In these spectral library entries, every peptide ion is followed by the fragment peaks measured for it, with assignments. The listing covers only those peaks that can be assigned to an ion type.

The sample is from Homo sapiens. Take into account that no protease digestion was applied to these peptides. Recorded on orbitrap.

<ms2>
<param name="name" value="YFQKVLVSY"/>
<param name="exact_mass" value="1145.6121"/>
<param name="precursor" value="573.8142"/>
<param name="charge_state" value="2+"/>
<mz>84.05 84.08 86.10 101.07 120.08 136.08 182.08 185.17 187.11 213.16 251.10 257.16 269.11 276.14 283.14 311.14 312.23 356.23 439.20 440.32 503.30 567.29 648.35 666.36 708.42 779.45 878.51 1146.62</mz>
<RelativeIntensity>0.07 0.15 0.25 0.08 0.29 1.00 0.73 0.05 0.04 0.07 0.07 0.05 0.62 0.07 0.48 0.09 0.04 0.06 0.07 0.07 0.06 0.03 0.10 0.19 0.03 0.16 0.03 0.13</RelativeIntensity>
<annotation>"immonium Q-NH3" "immonium K-NH3" "immonium L/I" "immonium Q" "immonium F" "immonium Y" "y1" "internal-VL-CO" "internal-VS" "internal-VL" "y2-H2O" "internal-QK" "y2" "internal-FQ" "a2" "b2" "internal-VLV" "internal-QKV" "b3" "internal-KVLV" "internal-FQKV" "b4" "b5-H2O" "b5" "y6" "b6" "b7" "parent"</annotation>
</ms2>
Match confidence: 0.99

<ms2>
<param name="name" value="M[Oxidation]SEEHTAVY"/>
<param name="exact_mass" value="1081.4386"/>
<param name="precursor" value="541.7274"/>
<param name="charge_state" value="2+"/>
<mz>110.07 136.08 171.08 171.11 182.08 207.08 235.08 281.15 566.22 630.22 713.25 731.27 738.30 774.30 784.29 802.30 901.36</mz>
<RelativeIntensity>0.10 0.55 0.05 0.04 1.00 0.09 0.08 0.19 0.07 0.11 0.42 0.49 0.41 0.13 0.58 0.81 0.19</RelativeIntensity>
<annotation>"immonium H" "immonium Y" "b2-CH4SO" "internal-AV" "y1" "a2" "b2" "y2" "b5-CH4SO" "b5" "b6-H2O" "b6" "b7-CH4SO" "a7" "b7-H2O" "b7" "b8"</annotation>
</ms2>
Match confidence: 0.99

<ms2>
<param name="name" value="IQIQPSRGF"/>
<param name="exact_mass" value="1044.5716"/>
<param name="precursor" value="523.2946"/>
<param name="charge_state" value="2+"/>
<mz>84.05 86.10 101.07 120.08 166.09 214.15 225.12 242.15 355.23 546.27 563.29 673.34 674.32 691.35 804.44 914.48 915.47 932.49</mz>
<RelativeIntensity>0.06 1.00 0.06 0.15 0.06 0.06 0.14 0.50 0.06 0.05 0.70 0.06 0.10 0.32 0.88 0.12 0.09 0.06</RelativeIntensity>
<annotation>"immonium Q-NH3" "immonium L/I" "immonium Q" "immonium F" "y1" "a2" "b2-NH3" "b2" "b3" "y5-NH3" "y5" "y6-H2O" "y6-NH3" "y6" "y7" "y8-H2O" "y8-NH3" "y8"</annotation>
</ms2>
Match confidence: 0.99